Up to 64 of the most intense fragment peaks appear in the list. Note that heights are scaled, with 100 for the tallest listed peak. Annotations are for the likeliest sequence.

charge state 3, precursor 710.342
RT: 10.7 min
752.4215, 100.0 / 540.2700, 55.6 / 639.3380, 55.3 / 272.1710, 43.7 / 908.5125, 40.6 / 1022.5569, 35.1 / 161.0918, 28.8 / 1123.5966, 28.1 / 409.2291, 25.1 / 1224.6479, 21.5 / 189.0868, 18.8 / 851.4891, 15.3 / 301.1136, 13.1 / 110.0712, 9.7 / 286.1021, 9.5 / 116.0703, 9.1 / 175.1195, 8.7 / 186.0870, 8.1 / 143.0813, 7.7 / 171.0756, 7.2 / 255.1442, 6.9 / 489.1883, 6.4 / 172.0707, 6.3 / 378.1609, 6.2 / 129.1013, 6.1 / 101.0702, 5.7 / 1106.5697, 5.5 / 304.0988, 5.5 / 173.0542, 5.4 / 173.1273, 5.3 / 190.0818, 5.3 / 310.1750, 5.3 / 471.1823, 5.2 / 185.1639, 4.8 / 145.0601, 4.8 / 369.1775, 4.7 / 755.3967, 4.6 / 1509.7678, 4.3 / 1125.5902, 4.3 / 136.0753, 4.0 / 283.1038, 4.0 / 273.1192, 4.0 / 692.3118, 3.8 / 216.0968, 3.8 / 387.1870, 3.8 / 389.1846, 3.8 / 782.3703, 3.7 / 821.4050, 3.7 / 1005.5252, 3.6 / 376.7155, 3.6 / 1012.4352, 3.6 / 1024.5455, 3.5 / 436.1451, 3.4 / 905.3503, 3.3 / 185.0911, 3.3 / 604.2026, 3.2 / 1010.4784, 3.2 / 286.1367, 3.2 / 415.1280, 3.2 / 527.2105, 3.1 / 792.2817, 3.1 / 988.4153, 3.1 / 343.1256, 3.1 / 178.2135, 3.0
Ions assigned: Q immonium (101.0702); H immonium (110.0712); int DG-CO (145.0601); a2 (161.0918); b2-H2O (171.0756); int NG (172.0707); int DG (173.0542); y1 (175.1195); int GQ (186.0870); b2 (189.0868); int TN (216.0968); y2-NH3 (255.1442); y2 (272.1710); int TNG (273.1192); b3-H2O (286.1021); int DGL (286.1367); int DGQ (301.1136); b4-H2O (343.1256); y6++ (376.7155); int DGLT (387.1870); y3 (409.2291); b5-H2O (471.1823); b5 (489.1883); y4 (540.2700); y5 (639.3380); y6 (752.4215); y14++ (755.3967); b8 (792.2817); y7 (851.4891); y8 (908.5125); y9-NH3 (1005.5252); y9 (1022.5569); y10-NH3 (1106.5697); y10 (1123.5966); y11 (1224.6479); y14 (1509.7678)
Best match: TSDGQMDGLTTNGVLVMHPR
Posterior probability: 0.99
Molecular formula: C87H145N27O31S2
Monoisotopic mass: 2128.0041 Da
Share of listed intensity explained: 83%
Bonds covered: 15 of 19
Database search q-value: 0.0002
Order taken from the database: T1-S2, D3-Q5, D7-G8

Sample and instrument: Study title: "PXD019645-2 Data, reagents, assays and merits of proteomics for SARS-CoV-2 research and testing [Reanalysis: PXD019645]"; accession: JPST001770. Protease: trypsin. Note that the instrument was Orbitrap Fusion Lumos.